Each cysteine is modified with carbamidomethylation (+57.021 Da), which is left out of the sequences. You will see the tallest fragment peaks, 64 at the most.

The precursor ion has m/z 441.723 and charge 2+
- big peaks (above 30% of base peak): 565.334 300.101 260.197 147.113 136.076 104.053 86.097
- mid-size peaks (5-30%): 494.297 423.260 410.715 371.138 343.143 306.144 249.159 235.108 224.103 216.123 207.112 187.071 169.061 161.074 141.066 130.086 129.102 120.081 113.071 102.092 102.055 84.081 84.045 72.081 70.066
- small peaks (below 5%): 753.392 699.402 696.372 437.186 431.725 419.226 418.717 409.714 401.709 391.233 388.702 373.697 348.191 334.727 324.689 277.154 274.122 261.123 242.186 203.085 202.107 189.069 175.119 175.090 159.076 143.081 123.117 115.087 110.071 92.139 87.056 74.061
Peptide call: EGMAAYIK (very high)
PTMs: none
Molecular formula: C39H63N9O12S
Calculated mass: 881.4317 Da
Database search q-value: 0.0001
From protein: 3-methyl-2-oxobutanoate hydroxymethyltransferase (panB, C7GCJ1)
Species: Roseburia intestinalis
Order not shown by the fragments: none
Annotation: [(84.045, "immonium E-18"), (84.081, "immonium K-17"), (86.097, "immonium L/I"), (102.055, "a1"), (104.053, "immonium M"), (115.087, "int(AA-28)"), (129.102, "y1-18"), (130.086, "y1-17"), (136.076, "immonium Y"), (143.081, "int(AA)"), (147.113, "y1"), (159.076, "a2"), (161.074, "int(GM-28)"), (169.061, "b2-18"), (175.090, "int(MA-28)"), (187.071, "b2"), (189.069, "int(GM)"), (203.085, "int(MA)"), (207.112, "int(AY-28)"), (235.108, "int(AY)"), (242.186, "y2-18"), (249.159, "int(YI-28)"), (260.197, "y2"), (274.122, "int(MAA)"), (277.154, "int(YI)"), (300.101, "b3-18"), (306.144, "int(AAY)"), (348.191, "int(AYI)"), (371.138, "b4-18"), (419.226, "int(AAYI)"), (423.260, "y3"), (437.186, "int(MAAY)"), (494.297, "y4"), (565.334, "y5"), (696.372, "y6"), (753.392, "y7")]

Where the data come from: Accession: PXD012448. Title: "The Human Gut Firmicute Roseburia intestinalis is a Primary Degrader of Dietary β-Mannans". The sample was prepared from Roseburia intestinalis L1-82. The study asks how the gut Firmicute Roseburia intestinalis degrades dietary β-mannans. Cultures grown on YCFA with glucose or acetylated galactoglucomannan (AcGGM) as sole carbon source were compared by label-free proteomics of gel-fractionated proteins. Recorded for this sample: strain: L1-82; genome: PRJNA30005; medium: YCFA with 0.5% glucose; time: mid-exponential phase. Cleaved with trypsin. Run on Q Exactive, fragmented with HCD.